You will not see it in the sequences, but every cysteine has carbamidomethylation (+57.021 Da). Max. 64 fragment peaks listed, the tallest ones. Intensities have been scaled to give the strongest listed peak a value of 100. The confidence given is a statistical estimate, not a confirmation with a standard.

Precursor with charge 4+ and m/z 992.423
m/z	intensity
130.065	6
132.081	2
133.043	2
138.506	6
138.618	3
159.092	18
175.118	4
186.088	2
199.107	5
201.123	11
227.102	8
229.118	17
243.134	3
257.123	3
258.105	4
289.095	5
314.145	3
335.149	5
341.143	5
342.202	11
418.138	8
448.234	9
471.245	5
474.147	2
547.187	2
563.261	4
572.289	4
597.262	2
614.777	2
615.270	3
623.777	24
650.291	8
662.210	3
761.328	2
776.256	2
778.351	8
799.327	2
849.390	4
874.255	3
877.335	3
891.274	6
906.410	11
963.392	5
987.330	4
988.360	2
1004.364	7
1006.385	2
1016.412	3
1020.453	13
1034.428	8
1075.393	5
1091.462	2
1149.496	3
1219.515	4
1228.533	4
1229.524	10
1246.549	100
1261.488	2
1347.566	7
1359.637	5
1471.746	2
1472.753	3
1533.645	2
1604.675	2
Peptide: DLIETCCAAGQQWAIDNDECQEIPENGAQSDICR
Reliability: 0.99
PTMs: only the fixed ones; Explained intensity: 84%
Fragment ions: {"133.04": "imm C(cam)", "159.09": "imm W", "175.12": "y1", "186.09": "GQ internal", "199.11": "PE-CO internal", "201.12": "a2", "227.10": "PE internal", "229.12": "b2", "243.13": "IE internal", "257.12": "QQ internal", "289.10": "CQ internal", "314.15": "GQQ internal", "335.15": "y2", "341.14": "PEN internal", "342.20": "b3", "418.14": "ECQ internal", "448.23": "y3", "471.25": "b4", "474.15": "DNDE internal", "563.26": "y4", "572.29": "b5", "597.26": "PENGAQ internal", "614.78": "y11-H2O++", "615.27": "y11-NH3++", "623.78": "y11++", "650.29": "y5", "761.33": "y6-NH3", "778.35": "y6", "849.39": "y7", "906.41": "y8", "963.39": "b8", "1016.41": "b9-H2O", "1020.45": "y9", "1034.43": "b9", "1149.50": "y10", "1219.52": "b11", "1228.53": "y11-H2O", "1229.52": "y11-NH3", "1246.55": "y11", "1347.57": "b12", "1359.64": "y12", "1533.65": "b13", "1604.68": "b14"}

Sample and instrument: The sample under study is from Mus musculus. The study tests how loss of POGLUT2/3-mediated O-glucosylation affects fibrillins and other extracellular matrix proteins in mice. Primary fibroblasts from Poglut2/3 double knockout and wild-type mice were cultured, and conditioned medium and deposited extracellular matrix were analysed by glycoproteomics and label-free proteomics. Digestion: trypsin. For these measurements the instrument was Q Exactive and fragmentation was done by HCD.